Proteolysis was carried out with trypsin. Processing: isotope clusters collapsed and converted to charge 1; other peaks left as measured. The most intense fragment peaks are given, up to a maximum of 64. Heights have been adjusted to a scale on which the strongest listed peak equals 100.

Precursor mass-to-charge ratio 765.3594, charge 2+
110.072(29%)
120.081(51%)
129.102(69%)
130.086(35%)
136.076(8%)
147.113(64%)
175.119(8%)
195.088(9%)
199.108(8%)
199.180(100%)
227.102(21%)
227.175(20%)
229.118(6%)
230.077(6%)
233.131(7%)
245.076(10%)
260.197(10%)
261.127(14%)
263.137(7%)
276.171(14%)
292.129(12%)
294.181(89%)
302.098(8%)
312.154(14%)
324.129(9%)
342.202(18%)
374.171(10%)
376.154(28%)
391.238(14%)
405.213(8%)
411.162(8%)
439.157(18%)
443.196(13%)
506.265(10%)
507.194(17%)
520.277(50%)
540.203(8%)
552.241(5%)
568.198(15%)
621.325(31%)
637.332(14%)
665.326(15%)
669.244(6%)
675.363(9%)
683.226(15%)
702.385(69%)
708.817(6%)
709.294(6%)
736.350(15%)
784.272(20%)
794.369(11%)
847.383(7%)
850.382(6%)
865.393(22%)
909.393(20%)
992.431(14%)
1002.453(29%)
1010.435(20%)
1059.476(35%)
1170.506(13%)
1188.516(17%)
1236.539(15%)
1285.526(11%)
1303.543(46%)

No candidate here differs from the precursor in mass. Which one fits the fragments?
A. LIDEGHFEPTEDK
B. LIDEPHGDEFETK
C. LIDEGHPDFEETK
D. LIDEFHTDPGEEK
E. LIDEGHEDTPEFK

E
Matched b and y ions per candidate: 10 for A, 7 for B, 10 for C, 7 for D and 18 for E.

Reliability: 99%
Assigned peaks:
* 110.07 = imm. H
* 120.08 = imm. F
* 129.10 = y1-H2O
* 130.09 = y1-NH3
* 147.11 = y1
* 195.09 = int(GH)
* 199.11 = int(TP)
* 199.18 = a2
* 227.10 = int(PE)
* 227.18 = b2
* 229.12 = int(ID)
* 245.08 = int(DE)
* 276.17 = y2-H2O
* 294.18 = y2
* 302.10 = int(DEG)
* 324.13 = int(EGH)
* 342.20 = b3
* 374.17 = int(PEF)
* 405.21 = y3-H2O
* 439.16 = int(DEGH)
* 520.28 = y4
* 621.33 = y5
* 637.33 = a6
* 665.33 = b6
* 708.82 = y12^2
* 736.35 = y6
* 794.37 = b7
* 847.38 = y7-H2O
* 865.39 = y7
* 909.39 = b8
* 992.43 = b9-H2O
* 1002.45 = y8
* 1010.44 = b9
* 1059.48 = y9
* 1170.51 = y10-H2O
* 1188.52 = y10
* 1236.54 = b11
* 1285.53 = y11-H2O
* 1303.54 = y11